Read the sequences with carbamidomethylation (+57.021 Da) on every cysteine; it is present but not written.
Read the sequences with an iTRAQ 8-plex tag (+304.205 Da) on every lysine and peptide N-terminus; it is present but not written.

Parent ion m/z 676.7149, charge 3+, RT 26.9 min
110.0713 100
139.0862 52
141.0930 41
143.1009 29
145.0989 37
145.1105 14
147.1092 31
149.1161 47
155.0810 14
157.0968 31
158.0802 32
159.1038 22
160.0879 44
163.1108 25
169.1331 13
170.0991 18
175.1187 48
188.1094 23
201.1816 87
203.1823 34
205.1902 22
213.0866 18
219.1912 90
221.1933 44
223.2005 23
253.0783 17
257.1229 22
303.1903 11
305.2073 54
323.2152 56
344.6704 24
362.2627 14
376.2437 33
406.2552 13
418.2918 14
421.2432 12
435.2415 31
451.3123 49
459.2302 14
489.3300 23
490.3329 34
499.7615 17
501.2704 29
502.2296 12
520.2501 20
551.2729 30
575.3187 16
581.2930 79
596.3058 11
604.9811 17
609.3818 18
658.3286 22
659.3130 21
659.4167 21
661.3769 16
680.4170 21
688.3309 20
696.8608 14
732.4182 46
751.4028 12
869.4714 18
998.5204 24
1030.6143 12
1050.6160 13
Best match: LNEAHEPGPVASAK
Reliability: 99%
Alternatives: none in contention
Modified residues: only the fixed ones
Calculated mass: 2027.1261 Da
Mass error: -1.6 ppm
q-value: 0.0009
Species: Penaeus vannamei
Neutral mass: 2027.123 Da
Identified fragments: H immonium = 110.0713, b1 = 418.2918, b5^2+ = 435.2415, y1 = 451.3123, b6^2+ = 499.7615, y3 = 609.3818, b3 = 661.3769, y4 = 680.4170, b4 = 732.4182, b5 = 869.4714, b6 = 998.5204, y8 = 1030.6143

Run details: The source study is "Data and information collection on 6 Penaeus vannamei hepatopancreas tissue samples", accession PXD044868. Species of origin: Penaeus vannamei. Experimental condition: material: hepatopancreas; treatment: white spot syndrome virus infection; time: 12 h post infection. The protein sample was treated with trypsin for digestion. Instrument of acquisition: Q Exactive HF.